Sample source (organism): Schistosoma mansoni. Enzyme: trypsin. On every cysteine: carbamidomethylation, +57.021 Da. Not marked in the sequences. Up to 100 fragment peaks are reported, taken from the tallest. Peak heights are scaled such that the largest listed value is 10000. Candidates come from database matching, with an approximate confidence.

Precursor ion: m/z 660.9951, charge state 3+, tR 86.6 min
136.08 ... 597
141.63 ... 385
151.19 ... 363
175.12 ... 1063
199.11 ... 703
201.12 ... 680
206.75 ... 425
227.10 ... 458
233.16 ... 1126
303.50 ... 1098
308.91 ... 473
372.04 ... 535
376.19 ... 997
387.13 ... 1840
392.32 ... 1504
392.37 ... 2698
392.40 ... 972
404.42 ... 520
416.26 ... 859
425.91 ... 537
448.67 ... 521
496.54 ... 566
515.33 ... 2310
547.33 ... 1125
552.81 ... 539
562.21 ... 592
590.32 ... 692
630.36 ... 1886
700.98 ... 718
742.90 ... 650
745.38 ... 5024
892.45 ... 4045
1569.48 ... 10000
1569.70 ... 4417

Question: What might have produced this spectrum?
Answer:
* LFDITPECIFDDVLQR (confidence 99%)

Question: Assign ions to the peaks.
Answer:
175.12  y1+ +R
416.26  y3+ +LQ
515.33  y4+ +V
630.36  y5+ +D
745.38  y6+ +D
892.45  y7+ +F
376.19  b3+ +LFD
590.32  b5+ +IT
233.16  a2+
387.13  int. PEC

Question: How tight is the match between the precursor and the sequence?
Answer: With a calculated m/z of 660.9960, the error comes to -1.4 ppm.

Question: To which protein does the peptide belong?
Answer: Phosphodiesterase (PDE11, A0A6B7JGH6), residues 215 to 230 (not unique: other genes encoding it, 1).

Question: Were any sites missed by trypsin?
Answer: Missed cleavages: none.

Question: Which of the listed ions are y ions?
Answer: y1, y3, y4, y5, y6 and y7.